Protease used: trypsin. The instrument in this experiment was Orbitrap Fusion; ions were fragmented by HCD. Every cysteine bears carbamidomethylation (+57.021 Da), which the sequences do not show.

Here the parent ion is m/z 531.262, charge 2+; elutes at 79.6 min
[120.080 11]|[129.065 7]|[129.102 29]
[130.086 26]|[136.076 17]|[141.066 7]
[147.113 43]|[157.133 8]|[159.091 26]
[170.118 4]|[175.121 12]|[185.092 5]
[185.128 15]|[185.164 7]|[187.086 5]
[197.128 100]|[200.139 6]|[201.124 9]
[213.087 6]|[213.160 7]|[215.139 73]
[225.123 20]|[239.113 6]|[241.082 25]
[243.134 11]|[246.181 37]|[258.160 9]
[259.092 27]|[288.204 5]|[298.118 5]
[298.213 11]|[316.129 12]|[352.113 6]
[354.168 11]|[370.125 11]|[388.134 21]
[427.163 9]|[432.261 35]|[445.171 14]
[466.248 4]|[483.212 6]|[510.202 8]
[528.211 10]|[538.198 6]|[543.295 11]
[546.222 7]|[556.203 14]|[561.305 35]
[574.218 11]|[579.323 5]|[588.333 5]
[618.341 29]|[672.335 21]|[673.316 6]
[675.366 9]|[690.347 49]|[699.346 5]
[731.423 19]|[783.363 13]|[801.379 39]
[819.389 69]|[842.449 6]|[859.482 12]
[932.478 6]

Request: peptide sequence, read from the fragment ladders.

Taking the precursor at m/z 531.262 with its charge of 2+, we get a neutral mass of 1060.509 Da.

y-ion series, C-terminus onward, starting at 19.018 (water plus a proton):
y1 147.113: +128.095 = K
y2 246.181: +99.068 = V
y3 432.261: +186.080 = W
y4 561.305: +129.044 = E
y5 690.347: +129.042 = E
y6 819.389: +129.042 = E
y7 932.478: +113.089 = L/I
MH+ exceeds the last y ion by 129.04, corresponding to E

Calculated mass 1060.508 Da; matched peptide ELEEEWVK. Telling L from I takes more than these masses.

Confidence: confident, 99%
Assignments: 129.102 y1-18, 130.086 y1-17, 147.113 y1, 159.091 immonium W, 215.139 a2, 225.123 b2-18, 241.082 int. EE-18, 243.134 b2, 246.181 y2, 259.092 int. EE, 298.118 int. EW-18, 316.129 int. EW, 354.168 b3-18, 370.125 int. EEE-18, 388.134 int. EEE, 427.163 int. EEW-18, 432.261 y3, 445.171 int. EEW, 483.212 b4-18, 543.295 y4-18, 561.305 y4, 574.218 int. EEEW, 672.335 y5-18, 673.316 y5-17, 690.347 y5, 801.379 y6-18, 819.389 y6, 932.478 y7